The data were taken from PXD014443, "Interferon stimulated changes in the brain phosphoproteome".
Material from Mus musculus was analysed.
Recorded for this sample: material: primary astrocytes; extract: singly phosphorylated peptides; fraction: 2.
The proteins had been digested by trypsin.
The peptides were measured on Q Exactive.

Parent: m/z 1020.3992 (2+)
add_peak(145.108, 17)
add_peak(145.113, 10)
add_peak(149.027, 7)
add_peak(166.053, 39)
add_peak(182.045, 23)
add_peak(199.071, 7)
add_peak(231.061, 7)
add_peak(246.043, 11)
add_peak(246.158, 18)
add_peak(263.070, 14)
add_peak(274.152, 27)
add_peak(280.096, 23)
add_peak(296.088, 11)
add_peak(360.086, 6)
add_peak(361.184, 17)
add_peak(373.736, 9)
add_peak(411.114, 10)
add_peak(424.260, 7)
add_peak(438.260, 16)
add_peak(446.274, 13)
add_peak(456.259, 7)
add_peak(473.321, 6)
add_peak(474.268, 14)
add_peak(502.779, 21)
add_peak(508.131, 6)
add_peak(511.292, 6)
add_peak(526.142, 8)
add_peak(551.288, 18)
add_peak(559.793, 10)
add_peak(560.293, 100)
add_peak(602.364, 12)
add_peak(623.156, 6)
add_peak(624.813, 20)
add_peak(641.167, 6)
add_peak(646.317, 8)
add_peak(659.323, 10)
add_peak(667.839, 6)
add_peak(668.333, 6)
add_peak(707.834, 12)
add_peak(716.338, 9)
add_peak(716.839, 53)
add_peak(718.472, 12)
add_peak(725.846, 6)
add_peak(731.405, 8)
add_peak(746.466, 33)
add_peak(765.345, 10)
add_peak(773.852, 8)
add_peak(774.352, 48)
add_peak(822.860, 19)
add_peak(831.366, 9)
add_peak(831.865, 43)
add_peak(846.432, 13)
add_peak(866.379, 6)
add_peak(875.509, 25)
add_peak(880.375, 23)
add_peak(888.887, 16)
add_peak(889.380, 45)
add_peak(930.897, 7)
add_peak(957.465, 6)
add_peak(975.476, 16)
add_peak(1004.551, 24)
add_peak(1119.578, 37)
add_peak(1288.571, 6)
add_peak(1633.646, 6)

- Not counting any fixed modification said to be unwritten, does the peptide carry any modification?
  Yes, it is modified: an iTRAQ 4-plex tag on the N-terminus, an iTRAQ 4-plex tag on K4, phosphorylation on S9 and oxidation on M14.

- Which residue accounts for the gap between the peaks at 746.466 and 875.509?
  Delta = 129.043; match: glutamate (E) (residue mass 129.043).

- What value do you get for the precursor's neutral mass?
  A neutral mass of 2038.784 Da follows from (m/z − 1.00728) × 2.

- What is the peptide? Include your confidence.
  #1 [+144.1021]-ESLK[+144.1021]EEDES[+79.9663]DDDNM[+15.9949] (99%)

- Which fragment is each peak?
  145.108 [tag ion]; 166.053 [y_1]; 231.061 [internal DD]; 246.158 [a_1]; 263.070 [y_2-NH3]; 274.152 [b_1]; 280.096 [y_2]; 361.184 [b_2]; 446.274 [a_3]; 456.259 [b_3-H2O]; 473.321 [internal SLK[+144.1021]]; 474.268 [b_3]; 551.288 [b_7-H2O++]; 560.293 [b_7++]; 602.364 [internal SLK[+144.1021]E]; 624.813 [b_8++]; 646.317 [internal K[+144.1021]EED]; 659.323 [b_9-H3PO4++]; 716.839 [b_10-H3PO4++]; 718.472 [a_4]; 746.466 [b_4]; 774.352 [b_11-H3PO4++]; 831.865 [b_12-H3PO4++]; 875.509 [b_5]; 888.887 [b_13-H3PO4++]; 1004.551 [b_6]; 1119.578 [b_7]

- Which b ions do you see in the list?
  b1, b2, b3, b4, b5, b6, b7 and b8.

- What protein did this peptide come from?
  Proteasome subunit alpha type-3 (Psma3, O70435), residues 242 to 255.